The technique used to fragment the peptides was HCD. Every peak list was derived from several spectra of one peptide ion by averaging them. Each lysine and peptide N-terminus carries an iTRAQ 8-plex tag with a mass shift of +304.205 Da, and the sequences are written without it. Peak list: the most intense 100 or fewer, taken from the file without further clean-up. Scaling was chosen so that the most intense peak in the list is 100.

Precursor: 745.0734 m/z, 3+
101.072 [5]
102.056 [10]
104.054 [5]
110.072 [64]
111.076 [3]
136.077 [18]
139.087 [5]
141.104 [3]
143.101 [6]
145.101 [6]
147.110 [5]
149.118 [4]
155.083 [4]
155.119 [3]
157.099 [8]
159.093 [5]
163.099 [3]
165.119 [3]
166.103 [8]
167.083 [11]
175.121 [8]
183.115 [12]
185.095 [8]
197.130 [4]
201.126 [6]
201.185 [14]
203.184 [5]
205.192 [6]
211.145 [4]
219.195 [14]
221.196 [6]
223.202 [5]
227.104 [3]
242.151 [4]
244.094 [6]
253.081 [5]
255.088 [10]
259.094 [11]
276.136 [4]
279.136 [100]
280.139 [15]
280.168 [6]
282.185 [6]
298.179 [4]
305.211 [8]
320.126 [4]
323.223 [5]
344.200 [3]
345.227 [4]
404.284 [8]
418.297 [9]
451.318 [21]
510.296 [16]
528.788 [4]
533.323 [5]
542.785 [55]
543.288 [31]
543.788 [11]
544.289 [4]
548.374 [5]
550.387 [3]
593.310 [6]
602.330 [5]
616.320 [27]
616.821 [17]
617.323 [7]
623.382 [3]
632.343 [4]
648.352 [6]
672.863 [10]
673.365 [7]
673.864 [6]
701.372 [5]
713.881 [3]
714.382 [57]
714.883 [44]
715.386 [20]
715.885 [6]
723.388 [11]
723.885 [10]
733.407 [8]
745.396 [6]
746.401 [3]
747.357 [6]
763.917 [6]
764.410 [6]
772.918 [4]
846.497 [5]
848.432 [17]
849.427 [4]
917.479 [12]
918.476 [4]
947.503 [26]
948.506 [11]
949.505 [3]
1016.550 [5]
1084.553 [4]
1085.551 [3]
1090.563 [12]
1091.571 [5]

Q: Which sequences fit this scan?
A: IDDAEVHFLTVIPSLPY
Chance of being right: 99%
Runners-up: nothing close

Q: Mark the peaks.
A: 279.136 (y2), 418.297 (b1), 533.323 (b2), 648.352 (b3), 848.432 (b5), 947.503 (b6), 1084.553 (b7), 542.785 (b7^2), 616.320 (b8^2), 672.863 (b9^2), 723.388 (b10^2), 772.918 (b11^2), 701.372 (b4-H2O), 714.382 (b10-H2O^2), 763.917 (b11-H2O^2), 157.099 (int PS-CO), 167.083 (int PS-H2O), 183.115 (int TV-H2O), 185.095 (int PS), 201.126 (int TV), 211.145 (int IP), 280.168 (int IPS-H2O), 298.179 (int IPS), 102.056 (immonium E), 110.072 (immonium H), 136.077 (immonium Y), 305.211 (tag ion), 111.076 (immonium H isotope), 280.139 (y2 isotope), 543.288 (b7^2 isotope), 543.788 (b7^2 2nd isotope), 544.289 (b7^2 3rd isotope), 616.821 (b8^2 isotope), 617.323 (b8^2 2nd isotope), 673.365 (b9^2 isotope), 673.864 (b9^2 2nd isotope), 714.883 (b10-H2O^2 isotope), 715.386 (b10-H2O^2 2nd isotope), 715.885 (b10-H2O^2 3rd isotope), 723.885 (b10^2 isotope), 764.410 (b11-H2O^2 isotope), 849.427 (b5 isotope), 948.506 (b6 isotope), 949.505 (b6 2nd isotope), 1085.551 (b7 isotope)